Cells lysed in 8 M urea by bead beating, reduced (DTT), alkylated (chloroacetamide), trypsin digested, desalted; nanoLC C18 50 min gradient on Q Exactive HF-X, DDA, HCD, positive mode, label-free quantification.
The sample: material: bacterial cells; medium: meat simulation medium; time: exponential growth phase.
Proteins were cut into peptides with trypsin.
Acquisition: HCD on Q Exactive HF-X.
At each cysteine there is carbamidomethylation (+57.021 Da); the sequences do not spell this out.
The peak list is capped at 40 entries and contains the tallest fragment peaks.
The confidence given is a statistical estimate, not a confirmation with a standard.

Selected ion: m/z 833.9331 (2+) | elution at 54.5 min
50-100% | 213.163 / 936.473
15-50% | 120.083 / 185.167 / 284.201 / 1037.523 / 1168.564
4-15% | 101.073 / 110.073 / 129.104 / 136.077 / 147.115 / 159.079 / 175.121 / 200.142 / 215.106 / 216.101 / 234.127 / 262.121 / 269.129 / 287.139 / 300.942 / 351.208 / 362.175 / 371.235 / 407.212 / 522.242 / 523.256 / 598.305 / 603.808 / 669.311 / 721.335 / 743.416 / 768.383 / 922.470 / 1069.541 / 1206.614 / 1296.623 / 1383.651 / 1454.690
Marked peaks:
175.121  y1
407.212  y3
522.242  y4
669.311  y5
768.383  y6
936.473  y8
1037.523  y9
1168.564  y10
1296.623  y11
1383.651  y12
1454.690  y13
213.163  b2
284.201  b3
371.235  b4
185.167  a2
159.079  int. AS
216.101  int. SQ
269.129  int. ASQ-H2O
287.139  int. ASQ
362.175  int. VFD
101.073  imm. Q
120.083  imm. F
Possible peptides:
1. LVASQMTPAVFDTMR	99%
Mods: none; Molecular formula: C72H119N19O22S2; Precursor mass error: +17.9 ppm; Backbone bonds with an ion: 11 of 14; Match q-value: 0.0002; From protein: DNA topoisomerase 1 (topA, A0AAW9K402); Residues: 379-393; Residues whose order the peaks leave open: L1-V2, P8-A9, T13-M14